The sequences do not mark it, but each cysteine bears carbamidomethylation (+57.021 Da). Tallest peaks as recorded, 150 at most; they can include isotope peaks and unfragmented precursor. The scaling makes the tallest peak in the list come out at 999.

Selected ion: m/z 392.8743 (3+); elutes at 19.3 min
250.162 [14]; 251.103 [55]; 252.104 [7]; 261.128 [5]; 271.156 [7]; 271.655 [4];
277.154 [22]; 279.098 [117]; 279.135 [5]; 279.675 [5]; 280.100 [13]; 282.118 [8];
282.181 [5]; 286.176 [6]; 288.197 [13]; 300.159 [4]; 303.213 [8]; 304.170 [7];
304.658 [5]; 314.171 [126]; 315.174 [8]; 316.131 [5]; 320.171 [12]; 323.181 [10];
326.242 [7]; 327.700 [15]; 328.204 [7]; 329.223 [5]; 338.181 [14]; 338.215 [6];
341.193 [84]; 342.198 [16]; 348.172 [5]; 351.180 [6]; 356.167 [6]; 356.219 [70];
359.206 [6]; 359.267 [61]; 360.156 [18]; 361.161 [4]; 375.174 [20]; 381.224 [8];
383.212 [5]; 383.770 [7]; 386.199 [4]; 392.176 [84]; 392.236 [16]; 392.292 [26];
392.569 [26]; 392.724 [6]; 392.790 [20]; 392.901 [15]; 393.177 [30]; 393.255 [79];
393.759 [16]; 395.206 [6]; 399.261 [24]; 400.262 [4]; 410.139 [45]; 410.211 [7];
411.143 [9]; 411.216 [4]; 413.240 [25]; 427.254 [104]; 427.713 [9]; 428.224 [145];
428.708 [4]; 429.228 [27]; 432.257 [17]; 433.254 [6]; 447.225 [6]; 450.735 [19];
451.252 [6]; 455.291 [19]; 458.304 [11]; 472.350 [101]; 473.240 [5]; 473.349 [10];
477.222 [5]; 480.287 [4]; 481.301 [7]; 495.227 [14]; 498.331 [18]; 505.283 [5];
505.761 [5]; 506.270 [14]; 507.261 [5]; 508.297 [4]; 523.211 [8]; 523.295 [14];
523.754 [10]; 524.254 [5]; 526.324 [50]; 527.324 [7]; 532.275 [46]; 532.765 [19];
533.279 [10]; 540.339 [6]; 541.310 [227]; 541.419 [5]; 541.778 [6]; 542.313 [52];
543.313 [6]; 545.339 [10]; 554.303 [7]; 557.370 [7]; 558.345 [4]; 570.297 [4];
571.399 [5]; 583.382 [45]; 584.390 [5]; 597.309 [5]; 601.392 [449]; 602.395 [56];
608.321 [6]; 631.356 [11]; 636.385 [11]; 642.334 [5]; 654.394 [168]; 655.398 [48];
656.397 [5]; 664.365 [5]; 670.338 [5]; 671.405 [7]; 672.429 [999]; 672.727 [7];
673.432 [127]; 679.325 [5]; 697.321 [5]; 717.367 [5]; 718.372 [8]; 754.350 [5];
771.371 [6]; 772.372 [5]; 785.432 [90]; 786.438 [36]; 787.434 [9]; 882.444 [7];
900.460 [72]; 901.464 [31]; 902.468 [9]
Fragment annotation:
341.193	y3
428.224	y4
541.310	y5
271.156	y5²⁺
654.394	y6
327.700	y6²⁺
785.432	y7
900.460	y8
450.735	y8²⁺
277.154	b2
323.181	y3-H2O
410.211	y4-H2O
523.295	y5-H2O
636.385	y6-H2O
882.444	y8-H2O
523.754	y9-NH3²⁺
282.118	SHG internal
320.171	LSH-H2O internal
338.181	LSH internal
360.156	DMI internal
395.206	LSHG internal
410.139	YDM internal
473.240	DMIL internal
271.655	y5²⁺+i
328.204	y6²⁺+i
342.198	y3+i
361.161	DMI internal+i
411.143	YDM internal+i
411.216	y4-H2O+i
429.228	y4+i
524.254	y9-NH3²⁺+i
542.313	y5+i
543.313	y5+2i
655.398	y6+i
656.397	y6+2i
786.438	y7+i
901.464	y8+i
902.468	y8+2i
Ranking:
* IYDMILSHGK, almost certain
Theoretical neutral mass: 1175.6009 Da; Backbone bonds with an ion: 6 of 9; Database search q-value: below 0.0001; Order not fixed by the main ion series: I1-Y2, H8-K10

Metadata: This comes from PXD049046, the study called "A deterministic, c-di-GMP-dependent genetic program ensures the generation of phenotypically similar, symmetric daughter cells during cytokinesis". The material is from Myxococcus xanthus. The sample: material: cells; treatment: biotin 100 µM and cephalexin 35 µg/ml; time: 4 h; medium: 1% CTT liquid medium; extract: streptavidin enrichment of biotinylated proteins, on-bead tryptic digest. The proteins underwent trypsin digestion. Instrument = Orbitrap Exploris 480; fragmentation = HCD.